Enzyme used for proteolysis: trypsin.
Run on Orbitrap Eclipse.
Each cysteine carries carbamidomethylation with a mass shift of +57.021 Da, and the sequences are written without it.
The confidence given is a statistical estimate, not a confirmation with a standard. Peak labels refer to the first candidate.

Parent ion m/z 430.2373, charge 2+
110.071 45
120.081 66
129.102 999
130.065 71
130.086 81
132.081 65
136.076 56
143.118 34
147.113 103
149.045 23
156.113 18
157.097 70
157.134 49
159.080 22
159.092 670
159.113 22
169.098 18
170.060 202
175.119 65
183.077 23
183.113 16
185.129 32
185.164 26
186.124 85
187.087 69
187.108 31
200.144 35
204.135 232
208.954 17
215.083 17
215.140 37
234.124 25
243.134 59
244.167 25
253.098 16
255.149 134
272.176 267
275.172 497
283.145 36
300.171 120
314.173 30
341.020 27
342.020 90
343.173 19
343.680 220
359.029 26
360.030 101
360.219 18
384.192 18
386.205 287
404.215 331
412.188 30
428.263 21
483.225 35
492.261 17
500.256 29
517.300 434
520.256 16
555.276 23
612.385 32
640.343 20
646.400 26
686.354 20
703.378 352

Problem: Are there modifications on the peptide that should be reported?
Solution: No modifications to list.

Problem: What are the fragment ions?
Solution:
a(2)	129.102
W immonium	159.092
y(3)	275.172
y(5)	517.300
y(6)	703.378
y(4)	404.215
y(4)-H2O	386.205
internal-WL-CO	272.176
y(2)	204.135
y(6)-NH3²⁺	343.680
internal-WL	300.171
y(1)	147.113
y(2)-H2O	186.124
y(1)-NH3	130.086
b(2)	157.097
internal-LE	243.134
internal-LE-CO	215.140
y(2)-NH3	187.108
internal-LEA	314.173
y(6)-NH3	686.354

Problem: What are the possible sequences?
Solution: {"GVWLEAGK": 0.99}

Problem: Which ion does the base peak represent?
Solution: Peak m/z 129.102 -> a(2): the first 2 residues (GV), charge 1+, minus CO.

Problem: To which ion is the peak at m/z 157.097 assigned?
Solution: Identity of m/z 157.097: b(2) - the first 2 residues (GV), charge 1+.